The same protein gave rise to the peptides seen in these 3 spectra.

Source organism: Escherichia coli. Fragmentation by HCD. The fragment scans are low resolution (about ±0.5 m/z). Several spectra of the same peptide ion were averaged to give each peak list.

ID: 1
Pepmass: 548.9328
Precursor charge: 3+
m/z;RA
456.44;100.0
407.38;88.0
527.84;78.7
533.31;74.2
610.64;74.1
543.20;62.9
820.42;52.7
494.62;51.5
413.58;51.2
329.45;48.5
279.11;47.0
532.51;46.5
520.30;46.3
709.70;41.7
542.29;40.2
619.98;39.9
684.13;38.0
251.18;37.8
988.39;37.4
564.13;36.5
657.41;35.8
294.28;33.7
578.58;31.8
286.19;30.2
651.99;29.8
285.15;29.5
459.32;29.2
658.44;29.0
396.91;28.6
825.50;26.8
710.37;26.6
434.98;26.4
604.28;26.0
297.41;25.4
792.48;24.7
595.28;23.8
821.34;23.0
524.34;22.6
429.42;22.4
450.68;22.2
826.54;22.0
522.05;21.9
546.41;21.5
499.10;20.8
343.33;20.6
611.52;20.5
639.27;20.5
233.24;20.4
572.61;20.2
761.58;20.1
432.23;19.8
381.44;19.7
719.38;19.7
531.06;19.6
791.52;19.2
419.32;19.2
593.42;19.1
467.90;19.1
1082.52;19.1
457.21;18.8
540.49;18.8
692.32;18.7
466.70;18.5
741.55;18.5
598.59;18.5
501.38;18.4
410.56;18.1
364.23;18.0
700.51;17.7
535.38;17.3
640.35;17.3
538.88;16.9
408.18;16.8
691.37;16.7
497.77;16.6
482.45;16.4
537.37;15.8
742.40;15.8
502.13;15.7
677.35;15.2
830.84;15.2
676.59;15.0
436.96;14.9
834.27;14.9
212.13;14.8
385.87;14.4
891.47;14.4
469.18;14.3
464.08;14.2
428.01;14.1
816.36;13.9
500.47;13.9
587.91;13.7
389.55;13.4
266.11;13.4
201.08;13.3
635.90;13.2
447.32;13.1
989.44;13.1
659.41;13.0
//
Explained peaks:
| m/z | ion |
|---|---|
| 456.44 | y11+++ |
| 407.38 | y3+ |
| 610.64 | y10++ |
| 543.20 | prec-H2O+++ |
| 820.42 | b6+ |
| 494.62 | b8++ or y12+++ |
| 413.58 | y7++ or b10+++ |
| 329.45 | y5++ |
| 279.11 | b2+ |
| 520.30 | y4+ |
| 542.29 | y9++ |
| 619.98 | b10++ |
| 684.13 | y11++ |
| 251.18 | a2+ |
| 988.39 | b8+ |
| 657.41 | y5+ |
| 294.28 | y2+ |
| 459.32 | b7++ |
| 825.50 | y7+ |
| 821.34 | b6+ 13C |
| 1082.52 | y9+ |
| 691.37 | b5+ |
| 676.59 | b11++ |
| 989.44 | b8+ 13C |
Sequences that fit:
#1 YDFHQEPAHILM(+15.99)K | very high, 99%

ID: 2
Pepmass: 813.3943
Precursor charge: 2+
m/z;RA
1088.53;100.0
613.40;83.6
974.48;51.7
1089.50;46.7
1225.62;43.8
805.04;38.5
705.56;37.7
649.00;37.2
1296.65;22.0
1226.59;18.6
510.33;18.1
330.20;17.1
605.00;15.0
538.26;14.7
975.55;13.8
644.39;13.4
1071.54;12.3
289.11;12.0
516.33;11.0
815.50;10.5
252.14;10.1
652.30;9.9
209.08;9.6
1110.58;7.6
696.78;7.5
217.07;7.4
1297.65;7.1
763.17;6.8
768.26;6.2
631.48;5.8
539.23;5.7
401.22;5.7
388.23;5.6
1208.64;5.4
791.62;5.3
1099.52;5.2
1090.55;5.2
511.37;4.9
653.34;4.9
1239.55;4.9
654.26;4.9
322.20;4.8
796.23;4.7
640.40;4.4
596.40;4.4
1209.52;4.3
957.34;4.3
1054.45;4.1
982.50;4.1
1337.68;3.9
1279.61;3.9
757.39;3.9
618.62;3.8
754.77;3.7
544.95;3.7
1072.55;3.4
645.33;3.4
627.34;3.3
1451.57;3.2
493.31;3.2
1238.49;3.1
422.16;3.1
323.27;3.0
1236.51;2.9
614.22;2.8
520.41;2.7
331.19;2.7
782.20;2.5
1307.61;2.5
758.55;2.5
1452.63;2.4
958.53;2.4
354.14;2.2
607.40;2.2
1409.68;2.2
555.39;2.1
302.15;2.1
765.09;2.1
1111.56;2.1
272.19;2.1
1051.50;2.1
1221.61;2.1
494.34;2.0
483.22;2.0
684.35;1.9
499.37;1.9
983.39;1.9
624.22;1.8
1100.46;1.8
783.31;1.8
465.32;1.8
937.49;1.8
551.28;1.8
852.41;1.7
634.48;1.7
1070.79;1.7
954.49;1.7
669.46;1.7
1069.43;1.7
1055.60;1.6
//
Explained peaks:
| m/z | ion |
|---|---|
| 1088.53 | y9+ |
| 613.40 | y10++ |
| 974.48 | y8+ |
| 1089.50 | y9+ 13C |
| 1225.62 | y10+ |
| 705.56 | y12++ |
| 649.00 | y11++ |
| 1296.65 | y11+ |
| 1226.59 | y10+ 13C |
| 510.33 | a5+ |
| 330.20 | b3+ |
| 538.26 | b5+ |
| 975.55 | y8+ 13C |
| 644.39 | y5+ |
| 1071.54 | y9-NH3+ |
| 289.11 | y2+ |
| 516.33 | y4+ |
| 652.30 | b6+ |
| 1110.58 | b10+ |
| 217.07 | b2+ |
| 1297.65 | y11+ 13C |
| 539.23 | b5+ 13C |
| 401.22 | b4+ |
| 388.23 | y3+ |
| 1208.64 | y10-NH3+ |
| 653.34 | b6+ 13C |
| 1209.52 | y10-NH3+ 13C |
| 982.50 | b9+ |
| 1337.68 | b12+ |
| 1279.61 | y11-NH3+ |
| 757.39 | y6+ |
| 1072.55 | y9-NH3+ 13C |
| 645.33 | y5+ 13C |
| 627.34 | y5-NH3+ |
| 1451.57 | b13+ |
| 1238.49 | b11+ |
| 520.41 | b5-H2O+ |
| 758.55 | y6+ 13C |
| 1452.63 | b13+ 13C |
| 1409.68 | y12+ |
| 302.15 | a3+ |
| 1111.56 | b10+ 13C |
| 272.19 | y2-NH3+ |
| 1221.61 | b11-NH3+ |
| 983.39 | b9+ 13C |
Sequences that fit:
#1 TDIAHNC(+57.02)GLQQVNR | very high, 99%

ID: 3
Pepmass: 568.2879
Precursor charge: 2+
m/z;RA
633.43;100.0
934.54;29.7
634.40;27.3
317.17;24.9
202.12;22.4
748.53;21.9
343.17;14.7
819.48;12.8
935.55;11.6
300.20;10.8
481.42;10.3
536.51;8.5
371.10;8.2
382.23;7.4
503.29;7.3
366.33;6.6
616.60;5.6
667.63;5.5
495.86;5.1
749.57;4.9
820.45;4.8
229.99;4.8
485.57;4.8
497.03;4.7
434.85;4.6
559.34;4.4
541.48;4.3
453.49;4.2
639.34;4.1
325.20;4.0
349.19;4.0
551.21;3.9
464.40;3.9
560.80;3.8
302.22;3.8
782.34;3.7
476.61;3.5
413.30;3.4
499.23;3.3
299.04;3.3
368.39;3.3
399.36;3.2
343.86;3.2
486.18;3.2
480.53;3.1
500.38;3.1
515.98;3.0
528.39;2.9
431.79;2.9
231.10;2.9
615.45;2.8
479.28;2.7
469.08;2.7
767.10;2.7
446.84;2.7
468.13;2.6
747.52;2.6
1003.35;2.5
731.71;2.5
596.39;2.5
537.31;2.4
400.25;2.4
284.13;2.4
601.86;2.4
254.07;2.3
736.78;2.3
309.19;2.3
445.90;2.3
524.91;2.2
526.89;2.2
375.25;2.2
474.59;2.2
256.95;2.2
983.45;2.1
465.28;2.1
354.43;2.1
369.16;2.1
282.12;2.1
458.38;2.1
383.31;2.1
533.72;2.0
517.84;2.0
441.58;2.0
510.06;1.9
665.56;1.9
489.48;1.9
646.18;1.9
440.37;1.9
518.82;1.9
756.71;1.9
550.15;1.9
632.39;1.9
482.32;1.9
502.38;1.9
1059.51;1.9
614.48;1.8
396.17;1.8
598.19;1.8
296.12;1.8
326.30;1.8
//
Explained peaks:
| m/z | ion |
|---|---|
| 633.43 | y6+ |
| 934.54 | y9+ |
| 634.40 | y6+ 13C |
| 317.17 | b3+ |
| 202.12 | b2+ |
| 748.53 | y7+ |
| 343.17 | y3-NH3+ |
| 819.48 | y8+ |
| 935.55 | y9+ 13C |
| 300.20 | b3-NH3+ |
| 536.51 | y5+ |
| 371.10 | b4-NH3+ |
| 503.29 | b5+ |
| 749.57 | y7+ 13C |
| 820.45 | y8+ 13C |
| 639.34 | b7-H2O+ |
| 486.18 | b5-NH3+ |
| 479.28 | y4+ |
Sequences that fit:
#1 SNDADPGL(+6.02)NVK | very high, 99%

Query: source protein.
Phosphoribosylformylglycinamidine synthase (purL, P15254).

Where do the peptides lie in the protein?
TDIAHNCGLQQVNR (92-105), YDFHQEPAHILMK (280-292), SNDADPGLNVK (1010-1020).

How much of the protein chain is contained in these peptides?
38 of 1295 residues, which is 3%.